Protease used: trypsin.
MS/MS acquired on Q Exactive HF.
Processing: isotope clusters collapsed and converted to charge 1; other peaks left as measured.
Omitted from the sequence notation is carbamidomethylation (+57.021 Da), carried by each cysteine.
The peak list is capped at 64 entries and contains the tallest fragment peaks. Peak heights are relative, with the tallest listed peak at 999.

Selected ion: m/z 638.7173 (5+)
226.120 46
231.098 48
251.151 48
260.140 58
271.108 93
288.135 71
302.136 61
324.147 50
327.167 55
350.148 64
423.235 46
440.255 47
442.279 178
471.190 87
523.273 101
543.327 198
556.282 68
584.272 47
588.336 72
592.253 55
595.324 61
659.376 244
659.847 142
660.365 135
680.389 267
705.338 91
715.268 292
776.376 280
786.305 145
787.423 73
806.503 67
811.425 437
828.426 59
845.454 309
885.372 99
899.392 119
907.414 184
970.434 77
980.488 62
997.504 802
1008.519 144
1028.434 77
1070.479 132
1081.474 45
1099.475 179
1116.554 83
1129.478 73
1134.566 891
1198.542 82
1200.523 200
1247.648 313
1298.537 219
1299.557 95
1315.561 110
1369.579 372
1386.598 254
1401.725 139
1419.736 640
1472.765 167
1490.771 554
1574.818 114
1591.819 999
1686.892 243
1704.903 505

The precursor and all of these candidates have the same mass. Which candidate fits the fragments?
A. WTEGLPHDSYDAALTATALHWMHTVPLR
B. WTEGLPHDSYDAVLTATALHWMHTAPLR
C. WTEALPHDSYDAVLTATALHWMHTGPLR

Option C: WTEALPHDSYDAVLTATALHWMHTGPLR.

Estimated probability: 0.99
Labelled peaks: 1591.819: y14, 1134.566: y9, 997.504: y8, 1419.736: y12, 1490.771: y13, 1704.903: y15, 811.425: y7, 1247.648: y10, 715.268: internal-PHDSYD, 680.389: y6, 1386.598: b12, 1686.892: y15-H2O, 543.327: y5, 442.279: y4, 1472.765: y13-H2O, 659.847: y11 2+, 1401.725: y12-H2O, 1315.561: b11, 1116.554: y9-H2O, 288.135: b2, 350.148: internal-PHD, 980.488: y8-NH3, 302.136: internal-TEA, 260.140: a2, 324.147: internal-HW, 231.098: internal-TE, 251.151: internal-LH, 423.235: internal-TALH